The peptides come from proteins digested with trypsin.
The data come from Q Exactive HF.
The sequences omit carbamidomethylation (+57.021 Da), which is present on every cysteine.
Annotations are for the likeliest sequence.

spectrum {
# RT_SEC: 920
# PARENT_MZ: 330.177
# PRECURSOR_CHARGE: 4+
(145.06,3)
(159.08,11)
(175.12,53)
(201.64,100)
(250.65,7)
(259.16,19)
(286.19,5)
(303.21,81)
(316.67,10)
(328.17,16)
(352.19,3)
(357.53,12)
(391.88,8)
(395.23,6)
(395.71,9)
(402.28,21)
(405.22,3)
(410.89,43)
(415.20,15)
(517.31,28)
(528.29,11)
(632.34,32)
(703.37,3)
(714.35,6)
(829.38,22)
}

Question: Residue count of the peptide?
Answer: Number of residues: 12.

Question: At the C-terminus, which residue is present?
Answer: Arginine [R].

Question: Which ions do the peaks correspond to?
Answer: 175.12 y1, 303.21 y2, 402.28 y3, 201.64 y3^2, 517.31 y4, 259.16 y4^2, 632.34 y5, 316.67 y5^2, 703.37 y6, 352.19 y6^2, 395.71 y7^2, 391.88 y10^3, 410.89 y11^3, 145.06 b2, 415.20 b4, 528.29 b5, 286.19 y2-NH3, 159.08 internal SA, 328.17 internal GNR

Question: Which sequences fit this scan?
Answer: SGNRISADDVKR
Confidence in the match: 99%